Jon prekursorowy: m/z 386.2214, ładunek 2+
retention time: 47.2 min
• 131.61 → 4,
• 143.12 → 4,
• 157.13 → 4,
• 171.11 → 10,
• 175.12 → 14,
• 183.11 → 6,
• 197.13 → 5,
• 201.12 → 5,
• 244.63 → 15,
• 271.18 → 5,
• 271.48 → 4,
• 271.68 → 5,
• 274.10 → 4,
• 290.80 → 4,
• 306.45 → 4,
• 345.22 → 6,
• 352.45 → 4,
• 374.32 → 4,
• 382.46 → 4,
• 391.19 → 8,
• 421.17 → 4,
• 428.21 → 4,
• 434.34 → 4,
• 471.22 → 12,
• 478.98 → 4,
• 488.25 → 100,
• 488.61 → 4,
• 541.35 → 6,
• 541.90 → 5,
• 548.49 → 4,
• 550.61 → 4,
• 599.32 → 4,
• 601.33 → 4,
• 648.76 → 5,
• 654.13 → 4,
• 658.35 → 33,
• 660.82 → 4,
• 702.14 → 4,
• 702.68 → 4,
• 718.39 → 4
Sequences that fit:
1. LGLPSER, very strong, 99%
Modifications: none
Elemental formula: C33H58N10O11
Share of listed intensity explained: 59%
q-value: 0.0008
Species: Chlamydomonas reinhardtii
Ion assignments: [(175.12, "y1"), (391.19, "y3"), (488.25, "y4"), (244.63, "y4++"), (601.33, "y5"), (658.35, "y6"), (171.11, "b2"), (471.22, "y4-NH3"), (143.12, "a2")]

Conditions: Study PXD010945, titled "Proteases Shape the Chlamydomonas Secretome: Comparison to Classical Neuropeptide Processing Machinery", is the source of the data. The biological source of the sample is Chlamydomonas reinhardtii. Sample conditions: material: soluble secretome of mating gametes; extract: SDS-PAGE gel slice, tryptic digest. Protease: trypsin. Note that the instrument was Orbitrap Fusion.